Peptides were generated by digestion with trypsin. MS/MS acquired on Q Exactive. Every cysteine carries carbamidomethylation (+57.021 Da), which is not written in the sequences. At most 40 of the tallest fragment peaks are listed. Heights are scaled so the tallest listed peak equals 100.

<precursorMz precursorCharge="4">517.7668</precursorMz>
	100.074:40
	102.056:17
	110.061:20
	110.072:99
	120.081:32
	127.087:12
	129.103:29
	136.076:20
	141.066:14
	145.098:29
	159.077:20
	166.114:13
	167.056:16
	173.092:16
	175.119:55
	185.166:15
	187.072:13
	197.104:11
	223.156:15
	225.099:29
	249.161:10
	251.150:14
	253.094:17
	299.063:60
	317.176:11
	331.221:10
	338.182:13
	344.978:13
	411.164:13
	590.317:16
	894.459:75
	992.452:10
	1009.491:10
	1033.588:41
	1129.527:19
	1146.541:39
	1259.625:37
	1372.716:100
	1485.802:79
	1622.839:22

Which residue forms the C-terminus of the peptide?
That is arginine (R).

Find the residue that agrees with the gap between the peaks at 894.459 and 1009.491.
The spacing of 115.032 matches aspartate (D), whose residue mass is 115.027.

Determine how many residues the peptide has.
Residues: 17.

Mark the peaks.
102.056 = E immonium, 110.072 = H immonium, 120.081 = F immonium, 141.066 = internal TG-18, 145.098 = a2, 159.077 = internal TG, 166.114 = y2^2, 173.092 = b2, 175.119 = y1, 187.072 = internal GE, 197.104 = internal SH-28, 223.156 = internal HI-28, 225.099 = internal SH, 251.150 = internal HI, 253.094 = internal HD, 331.221 = y2, 338.182 = internal SHI, 411.164 = internal GESH, 894.459 = y6, 992.452 = y7-17, 1009.491 = y7, 1129.527 = y8-17, 1146.541 = y8, 1259.625 = y9, 1372.716 = y10, 1485.802 = y11

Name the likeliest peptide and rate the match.
1. ATGESHILLHDTWFERR, probability 99%

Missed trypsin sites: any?
1, namely after R16.

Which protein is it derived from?
Putative 5'-nucleotidase (TPHV1_50079, A0A0B7GVV9, Treponema phagedenis), residues 314 to 330 (not unique: other genes encoding it, 1).

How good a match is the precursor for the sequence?
+4.6 ppm, based on a calculated m/z of 517.7644.

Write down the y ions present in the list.
y1, y2, y6, y7, y8, y9, y10 and y11.